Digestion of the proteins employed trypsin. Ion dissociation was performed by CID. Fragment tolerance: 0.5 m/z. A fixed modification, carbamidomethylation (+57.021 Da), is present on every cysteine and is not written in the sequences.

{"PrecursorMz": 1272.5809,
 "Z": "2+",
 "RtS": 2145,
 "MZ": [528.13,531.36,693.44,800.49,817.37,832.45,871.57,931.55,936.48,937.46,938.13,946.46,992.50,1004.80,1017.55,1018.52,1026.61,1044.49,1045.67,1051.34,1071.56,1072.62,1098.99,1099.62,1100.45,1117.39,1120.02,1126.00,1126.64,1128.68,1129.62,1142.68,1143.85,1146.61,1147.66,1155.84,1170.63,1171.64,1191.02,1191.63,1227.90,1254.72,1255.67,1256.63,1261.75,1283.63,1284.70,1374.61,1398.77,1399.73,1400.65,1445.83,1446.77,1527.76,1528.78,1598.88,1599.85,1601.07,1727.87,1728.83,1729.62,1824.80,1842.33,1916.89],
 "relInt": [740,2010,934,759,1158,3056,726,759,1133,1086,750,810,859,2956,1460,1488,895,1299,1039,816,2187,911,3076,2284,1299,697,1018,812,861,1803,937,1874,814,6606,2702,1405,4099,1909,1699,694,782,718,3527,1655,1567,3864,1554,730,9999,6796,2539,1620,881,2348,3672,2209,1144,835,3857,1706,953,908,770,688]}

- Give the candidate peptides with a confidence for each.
  MYLERENYAIDEAENGDEAIAK 99%

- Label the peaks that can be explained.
  531.36  y5
817.37  y8
946.46  y9
1017.55  y10
1146.61  y11
1261.75  y12
1374.61  y13
1445.83  y14
1004.80  y18++
693.44  b5
936.48  b7
1099.62  b8
1170.63  b9
1283.63  b10
1398.77  b11
1527.76  b12
1598.88  b13
1727.87  b14
800.49  y8-NH3
1128.68  y11-H2O
1824.80  b15-NH3
1071.56  a8
1142.68  a9
1255.67  a10
1100.45  b8 isotope
1147.66  y11 isotope
1171.64  b9 isotope
1284.70  b10 isotope
1399.73  b11 isotope
1446.77  y14 isotope
1599.85  b13 isotope
1728.83  b14 isotope

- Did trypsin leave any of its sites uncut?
  1 (after R5).

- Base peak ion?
  m/z 1398.77 is labelled b11, which refers to the first 11 residues (MYLERENYAID), charge 1+.

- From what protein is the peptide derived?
  Transcriptional regulatory protein ResD (resD, P35163), residues 24 to 45.

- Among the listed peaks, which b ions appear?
  b5, b7, b8, b9, b10, b11, b12, b13 and b14.